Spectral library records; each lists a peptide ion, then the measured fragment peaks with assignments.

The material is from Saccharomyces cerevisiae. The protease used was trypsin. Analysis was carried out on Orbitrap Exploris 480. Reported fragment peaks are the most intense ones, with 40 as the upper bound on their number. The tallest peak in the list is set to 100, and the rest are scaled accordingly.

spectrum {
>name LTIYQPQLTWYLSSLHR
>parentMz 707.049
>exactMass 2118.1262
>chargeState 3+
No.	Ion m/z	Abund	annotation
1	101.071	27	imm. Q
2	110.072	24	imm. H
3	116.279	13
4	120.081	31
5	136.076	100	imm. Y
6	142.122	14
7	152.107	13
8	159.091	52	imm. W
9	175.119	32	y1
10	181.097	25
11	187.109	14
12	187.144	59	a2
13	197.128	39	b2-H2O
14	215.139	49	b2
15	226.119	67	QP internal
16	249.159	22	IY-CO internal
17	277.157	17	IY internal
18	292.129	33	YQ internal
19	310.214	50	b3-H2O
20	328.224	13	b3
21	337.149	12
22	339.202	31	PQL internal
23	369.759	12
24	392.738	11
25	422.241	19
26	434.625	12
27	440.251	20	PQLT internal
28	512.295	21	y4
29	536.254	13
30	599.325	77	y5
31	675.338	14
32	712.409	71	y6
33	741.894	13	y12-H2O++
34	750.907	58	y12++
35	805.927	44	y13-H2O++
36	875.476	91	y7
37	1061.551	68	y8
38	1162.597	72	y9
39	1275.690	49	y10
40	1500.794	53	y12
}
Conf.: very strong